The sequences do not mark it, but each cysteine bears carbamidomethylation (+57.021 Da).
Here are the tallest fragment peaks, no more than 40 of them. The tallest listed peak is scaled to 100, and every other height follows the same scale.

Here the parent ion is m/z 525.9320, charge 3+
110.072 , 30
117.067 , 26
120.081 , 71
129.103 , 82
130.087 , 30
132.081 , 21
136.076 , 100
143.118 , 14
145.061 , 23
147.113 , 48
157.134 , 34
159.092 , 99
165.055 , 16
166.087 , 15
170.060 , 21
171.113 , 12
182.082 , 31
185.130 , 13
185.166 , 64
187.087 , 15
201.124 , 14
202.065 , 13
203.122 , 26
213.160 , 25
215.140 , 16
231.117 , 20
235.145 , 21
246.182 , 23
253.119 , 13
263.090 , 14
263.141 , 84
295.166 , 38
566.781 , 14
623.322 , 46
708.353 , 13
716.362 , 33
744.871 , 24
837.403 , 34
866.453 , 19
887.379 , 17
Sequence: SGWLRDEEDELVK
Match probability: 99%
Molecular formula: C68H106N18O25 | Calculated monoisotopic mass: 1574.7577 Da | Mass error: +10.5 ppm | Share of listed intensity explained: 35% | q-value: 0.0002 | Precursor neutral mass: 1574.774 Da | Order not shown by the fragments: R5-L11
Interpreted peaks: 159.092 [immonium W], 129.103 [y1-H2O], 147.113 [y1], 623.322 [y10²⁺], 716.362 [y11²⁺], 130.087 [y1-NH3], 117.067 [a2], 744.871 [y12²⁺], 246.182 [y2], 145.061 [b2], 566.781 [y9²⁺]

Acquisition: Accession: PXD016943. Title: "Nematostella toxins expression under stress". Derived from Nematostella vectensis. The digesting enzyme was trypsin. For these measurements the instrument was Q Exactive and fragmentation was done by HCD.